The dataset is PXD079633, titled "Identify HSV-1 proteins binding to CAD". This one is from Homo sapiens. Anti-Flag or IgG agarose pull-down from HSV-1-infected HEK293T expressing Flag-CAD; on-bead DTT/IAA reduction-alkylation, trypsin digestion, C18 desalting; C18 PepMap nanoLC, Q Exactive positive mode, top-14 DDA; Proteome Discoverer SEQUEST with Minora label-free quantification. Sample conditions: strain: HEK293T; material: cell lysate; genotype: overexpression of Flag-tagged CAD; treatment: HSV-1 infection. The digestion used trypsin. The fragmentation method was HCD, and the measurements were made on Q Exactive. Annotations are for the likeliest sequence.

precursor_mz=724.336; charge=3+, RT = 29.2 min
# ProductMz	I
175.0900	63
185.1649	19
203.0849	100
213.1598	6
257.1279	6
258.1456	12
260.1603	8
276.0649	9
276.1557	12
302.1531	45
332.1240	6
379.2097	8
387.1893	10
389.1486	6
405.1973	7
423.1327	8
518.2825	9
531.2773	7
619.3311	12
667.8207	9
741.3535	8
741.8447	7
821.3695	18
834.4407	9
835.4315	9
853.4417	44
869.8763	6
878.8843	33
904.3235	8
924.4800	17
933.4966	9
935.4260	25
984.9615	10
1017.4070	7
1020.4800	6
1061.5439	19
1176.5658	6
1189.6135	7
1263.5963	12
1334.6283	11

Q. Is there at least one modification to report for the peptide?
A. Reportable modification: yes; carbamidomethylation on C6.

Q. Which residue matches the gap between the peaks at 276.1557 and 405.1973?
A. Observed 129.0416, residue mass 129.0426, matched to glutamate (E).

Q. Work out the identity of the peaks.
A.
y2 +EK	276.1557
y3 +E	405.1973
y4 +L	518.2825
y5 +T	619.3311
y7 +PH	853.4417
y8 +A	924.4800
y9 +H	1061.5439
y9++	531.2773
y10 +D	1176.5658
y11 +S	1263.5963
y12 +A	1334.6283
y12++	667.8207
y13++ +F	741.3535
y14++ +C[Carbamidomethyl]	821.3695
y15++ +D	878.8843
y16++ +I	935.4260
y17++ +V	984.9615
y18++ +A	1020.4800
b2 +MA	203.0849
b3 +V	302.1531
y2-H2O	258.1456
y3-H2O	387.1893
y7-H2O	835.4315
y15-H2O++	869.8763
a2	175.0900
VI-CO internal	185.1649
VI internal	213.1598
DC[Carbamidomethyl] internal	276.0649
IDC[Carbamidomethyl] internal	389.1486
DC[Carbamidomethyl]F internal	423.1327

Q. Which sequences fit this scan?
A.
1) MAVIDC[Carbamidomethyl]FASDHAPHTLEEK (99%)

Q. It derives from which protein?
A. Multifunctional protein CAD (CAD, P27708), residues 1677 to 1695.

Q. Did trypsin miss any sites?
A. There are none.

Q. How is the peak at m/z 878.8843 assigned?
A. At m/z 878.8843 the ion is y15++, which denotes the last 15 residues (DCFASDHAPHTLEEK), charge 2+.

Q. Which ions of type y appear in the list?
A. y2, y3, y4, y5, y7, y8, y9, y10, y11, y12, y13, y14, y15, y16, y17 and y18.